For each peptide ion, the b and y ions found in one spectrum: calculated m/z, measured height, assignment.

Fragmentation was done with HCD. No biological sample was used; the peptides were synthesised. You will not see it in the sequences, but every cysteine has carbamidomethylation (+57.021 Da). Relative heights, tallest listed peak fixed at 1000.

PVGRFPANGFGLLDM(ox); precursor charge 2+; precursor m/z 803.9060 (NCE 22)
(166.053,320) y1; (197.128,120) b2; (254.150,20) b3; (281.080,820) y2; (394.164,530) y3; (410.251,150) b4;
(507.248,110) y4; (522.275,10) b10++; (550.785,140) b11++; (557.319,320) b5; (564.270,250) y5; (607.327,340) b12++;
(654.372,50) b6; (663.870,330) b13++; (705.845,140) y13++; (711.338,50) y6; (721.383,1000) b14++; (725.409,170) b7;
(755.380,50) y14++; (768.360,200) y7; (839.452,230) b8; (882.403,90) y8; (896.474,80) b9; (1043.542,280) b10;
(1050.492,190) y10; (1100.564,110) b11; (1213.648,300) b12; (1326.732,280) b13; (1410.683,90) y13; (1441.759,60) b14

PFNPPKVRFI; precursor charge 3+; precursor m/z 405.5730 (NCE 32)
(132.102,30) y1; (218.139,20) y3++; (245.128,150) b2; (279.170,30) y2; (331.721,20) y5++; (359.171,310) b3;
(380.247,310) y6++; (428.774,1000) y7++; (435.271,110) y3; (456.224,130) b4; (468.774,10) b8++; (485.795,70) y8++;
(534.340,450) y4; (542.309,30) b9++; (553.277,20) b5; (559.329,90) y9++; (662.435,290) y5; (759.488,700) y6;
(856.540,500) y7

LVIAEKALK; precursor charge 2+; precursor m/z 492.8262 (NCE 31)
(147.113,60) y1; (213.160,460) b2; (260.197,20) y2; (326.244,40) b3; (331.234,60) y3; (386.750,300) y7++;
(436.284,80) y8++; (459.329,80) y4; (588.372,130) y5; (659.409,530) y6; (725.456,40) b7; (772.493,1000) y7;
(838.540,10) b8; (871.561,90) y8

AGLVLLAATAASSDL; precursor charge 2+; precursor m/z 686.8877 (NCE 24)
(129.066,40) b2; (132.102,750) y1; (242.150,540) b3; (247.129,950) y2; (334.161,340) y3; (341.218,630) b4;
(421.193,490) y4; (454.302,1000) b5; (492.230,300) y5; (563.267,510) y6; (567.386,990) b6; (638.424,870) b7;
(664.315,930) y7; (709.461,600) b8; (735.352,630) y8; (806.389,520) y9; (810.508,220) b9; (881.545,200) b10;
(919.473,290) y10; (952.583,460) b11; (1032.557,260) y11; (1039.615,140) b12; (1241.674,230) b14

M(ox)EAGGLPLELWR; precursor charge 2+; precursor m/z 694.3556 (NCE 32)
(175.119,70) y1; (277.085,330) b2; (348.122,260) b3; (361.198,70) y2; (405.144,20) b4; (407.235,60) y6++;
(462.165,60) b5; (474.282,90) y3; (575.249,50) b6; (603.325,60) y4; (716.409,30) y5; (813.462,1000) y6;
(926.546,70) y7; (983.567,140) y8; (1040.589,560) y9; (1111.626,460) y10; (1240.668,60) y11

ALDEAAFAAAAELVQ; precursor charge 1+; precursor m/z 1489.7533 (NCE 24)
(500.235,20) b5; (571.272,40) b6; (630.346,40) y6; (701.383,110) y7; (718.341,130) b7; (772.420,80) y8;
(789.378,320) b8; (860.415,520) b9; (919.488,50) y9; (931.452,700) b10; (990.525,20) y10; (1002.489,600) b11;
(1131.532,1000) b12; (1244.616,930) b13; (1343.684,840) b14

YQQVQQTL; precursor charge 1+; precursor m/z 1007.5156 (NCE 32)
(132.102,40) y1; (233.150,160) y2; (292.129,840) b2; (361.208,60) y3; (420.188,1000) b3; (489.267,80) y4;
(519.256,300) b4; (647.315,110) b5; (775.373,50) b6

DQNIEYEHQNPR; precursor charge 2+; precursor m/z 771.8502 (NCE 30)
(175.119,60) y1; (244.093,670) b2; (272.172,250) y2; (358.136,620) b3; (386.215,210) y3; (471.220,150) b4;
(472.223,80) y7++; (514.273,230) y4; (536.744,70) y8++; (593.286,110) y9++; (600.262,80) b5; (650.307,230) y10++;
(651.332,430) y5; (714.337,90) y11++; (763.326,380) b6; (780.375,310) y6; (892.368,30) b7; (943.438,650) y7;
(1029.427,60) b8; (1072.481,1000) y8; (1157.486,40) b9; (1185.565,240) y9; (1271.529,50) b10; (1299.608,200) y10

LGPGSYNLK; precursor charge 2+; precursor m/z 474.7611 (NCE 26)
(147.113,20) y1; (171.113,40) b2; (389.708,1000) y7++; (418.219,130) y8++; (537.303,20) y4; (624.335,30) y5;
(681.357,120) y6; (778.409,90) y7; (835.431,130) y8

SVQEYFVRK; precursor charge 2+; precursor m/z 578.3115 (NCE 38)
(147.113,44) y1; (187.108,333) b2; (275.179,22) y4++; (303.214,200) y2; (315.166,156) b3; (356.711,67) y5++;
(402.282,267) y3; (444.209,67) b4; (485.261,22) y7++; (549.351,533) y4; (712.414,867) y5; (841.457,1000) y6;
(969.515,844) y7

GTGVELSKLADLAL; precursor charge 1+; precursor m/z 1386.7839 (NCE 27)
(444.209,30) b5; (557.293,60) b6; (644.325,90) b7; (743.466,130) y7; (772.420,190) b8; (830.498,130) y8;
(885.504,530) b9; (943.582,40) y9; (956.541,470) b10; (1071.568,650) b11; (1072.625,60) y10; (1184.652,1000) b12;
(1228.715,60) y12; (1255.689,970) b13

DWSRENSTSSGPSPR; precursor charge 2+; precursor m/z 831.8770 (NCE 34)
(175.119,140) y1; (272.172,100) y2; (302.114,90) b2; (513.278,60) y5; (545.247,50) b4; (681.324,70) y13++;
(774.363,1000) y14++; (788.390,100) y8; (875.422,80) y9; (989.465,80) y10; (1118.507,80) y11; (1150.476,50) b10;
(1207.497,50) b11

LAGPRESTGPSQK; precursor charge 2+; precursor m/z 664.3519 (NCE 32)
(147.113,460) y1; (185.128,170) b2; (242.150,30) b3; (275.171,240) y2; (362.203,70) y3; (435.227,70) b9++;
(459.256,220) y4; (483.754,80) b10++; (495.304,50) b5; (516.278,240) y5; (527.270,130) b11++; (543.781,100) y10++;
(572.291,500) y11++; (591.299,60) b12++; (607.810,290) y12++; (617.325,100) y6; (624.346,80) b6; (704.357,90) y7;
(711.378,130) b7; (812.426,340) b8; (833.400,70) y8; (869.448,1000) b9; (966.500,50) b10; (1053.532,690) b11;
(1143.575,130) y11; (1181.591,570) b12; (1214.612,20) y12

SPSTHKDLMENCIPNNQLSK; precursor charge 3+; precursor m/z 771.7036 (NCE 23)
(234.145,34) y2; (400.717,103) y7++; (563.763,69) b10++; (620.785,69) b11++; (700.800,310) b12++; (757.342,862) b13++;
(800.426,1000) y7; (913.510,103) y8; (1040.483,34) b18++